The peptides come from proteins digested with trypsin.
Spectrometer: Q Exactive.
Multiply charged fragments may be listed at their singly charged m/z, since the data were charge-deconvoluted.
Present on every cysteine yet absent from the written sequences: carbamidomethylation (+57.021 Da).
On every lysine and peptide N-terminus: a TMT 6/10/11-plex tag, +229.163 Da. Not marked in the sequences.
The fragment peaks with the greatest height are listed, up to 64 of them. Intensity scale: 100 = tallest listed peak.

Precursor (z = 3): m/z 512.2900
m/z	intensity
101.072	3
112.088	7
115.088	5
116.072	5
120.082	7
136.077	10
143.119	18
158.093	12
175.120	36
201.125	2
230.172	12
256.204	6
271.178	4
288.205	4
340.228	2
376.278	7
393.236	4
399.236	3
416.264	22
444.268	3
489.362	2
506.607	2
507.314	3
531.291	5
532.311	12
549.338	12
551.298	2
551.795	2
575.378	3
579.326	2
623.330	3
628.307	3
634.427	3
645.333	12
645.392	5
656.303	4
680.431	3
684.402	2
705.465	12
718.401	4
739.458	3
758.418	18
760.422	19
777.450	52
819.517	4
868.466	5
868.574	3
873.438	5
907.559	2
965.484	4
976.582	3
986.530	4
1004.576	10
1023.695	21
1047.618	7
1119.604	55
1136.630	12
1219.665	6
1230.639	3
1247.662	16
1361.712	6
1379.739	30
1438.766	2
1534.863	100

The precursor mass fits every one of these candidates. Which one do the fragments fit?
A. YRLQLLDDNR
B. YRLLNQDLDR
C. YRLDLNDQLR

Answer: C
b and y ions with a match: 5 for A, 5 for B and 14 for C.

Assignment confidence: 0.99
Annotation: 101.072: Q immonium | 112.088: R-NH3 immonium | 136.077: Y immonium | 158.093: y1-NH3 | 175.120: y1 | 230.172: intact tag | 271.178: y2-NH3 | 288.205: y2 | 393.236: b1 | 399.236: y3-NH3 | 416.264: y3 | 531.291: y4 | 532.311: b2-NH3 | 549.338: b2 | 551.298: b7-H2O++ | 551.795: b7-NH3++ | 628.307: y5-NH3 | 634.427: a3 | 645.333: y5 | 645.392: b3-NH3 | 758.418: y6 | 760.422: b4-NH3 | 777.450: b4 | 873.438: y7 | 976.582: a6 | 986.530: y8 | 1004.576: b6 | 1119.604: b7 | 1219.665: a8 | 1230.639: b8-NH3 | 1247.662: b8 | 1534.863: precursor